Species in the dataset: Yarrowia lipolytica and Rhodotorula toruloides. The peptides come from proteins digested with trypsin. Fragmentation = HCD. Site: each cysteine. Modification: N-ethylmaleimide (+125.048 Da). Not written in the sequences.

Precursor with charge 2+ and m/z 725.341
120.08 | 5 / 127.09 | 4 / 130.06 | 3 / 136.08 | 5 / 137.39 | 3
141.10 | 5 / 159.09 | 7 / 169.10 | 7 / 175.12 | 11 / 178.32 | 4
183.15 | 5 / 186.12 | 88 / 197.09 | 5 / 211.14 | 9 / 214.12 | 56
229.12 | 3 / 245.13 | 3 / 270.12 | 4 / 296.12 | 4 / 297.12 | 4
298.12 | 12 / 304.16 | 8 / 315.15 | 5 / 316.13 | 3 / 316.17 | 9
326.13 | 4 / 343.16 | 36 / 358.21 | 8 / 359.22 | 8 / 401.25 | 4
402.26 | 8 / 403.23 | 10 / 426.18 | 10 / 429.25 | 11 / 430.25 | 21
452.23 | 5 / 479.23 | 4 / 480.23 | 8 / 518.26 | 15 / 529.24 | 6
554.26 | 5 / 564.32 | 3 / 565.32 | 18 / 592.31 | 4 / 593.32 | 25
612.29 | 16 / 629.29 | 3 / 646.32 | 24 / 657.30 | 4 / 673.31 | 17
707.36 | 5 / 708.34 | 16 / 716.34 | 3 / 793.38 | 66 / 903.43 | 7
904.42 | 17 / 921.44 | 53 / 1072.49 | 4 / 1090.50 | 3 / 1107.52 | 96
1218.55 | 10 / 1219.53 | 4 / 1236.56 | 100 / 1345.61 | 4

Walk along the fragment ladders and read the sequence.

The precursor is at m/z 725.341, its charge is 2+, and its neutral mass is 1448.667 Da.

The y ladder begins at 19.018 (water plus a proton) and is read from the C-terminus:
y1 175.12: +156.10 = R
y2 304.16: +129.04 = E
y3 403.23: +99.07 = V
y4 518.26: +115.03 = D
y5 646.32: +128.06 = Q
y6 793.38: +147.06 = F
y7 921.44: +128.06 = Q
y8 1107.52: +186.08 = W
y9 1236.56: +129.04 = E
The gap from the last y ion to the whole peptide (MH+) is 213.11, which corresponds to possibly G + R, or N + V

b series (read from the N-terminus; start 1.007, a proton):
b2 214.12: +213.11 = possibly G + R, or N + V
b3 343.16: +129.04 = E
b4 529.24: +186.08 = W
b5 657.30: +128.06 = Q

Putting the steps together: [213.11]EWQFQDVER. This is not a full sequence.

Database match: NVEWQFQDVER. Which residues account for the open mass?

213.11 = NV (calculated 213.111)
The peptide's calculated mass is 1448.668 Da.

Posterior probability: 99%
Matched peaks: y1+ 175.12, y2+ 304.16, y3+ 403.23, y4+ 518.26, y5+ 646.32, y6+ 793.38, y7+ 921.44, y8+ 1107.52, y8++ 554.26, y9+ 1236.56, b2+ 214.12, b3+ 343.16, b4+ 529.24, b5+ 657.30, y5-NH3+ 629.29, y5-NH3++ 315.15, y7-H2O+ 903.43, y7-NH3+ 904.42, y8-NH3+ 1090.50, y9-H2O+ 1218.55, y9-NH3+ 1219.53, b2-NH3+ 197.09, b3-NH3+ 326.13, a2+ 186.12, precursor-H2O++ 716.34, internal VE 229.12, internal EW-H2O 298.12, internal EW 316.13, imm(F) 120.08, imm(W) 159.09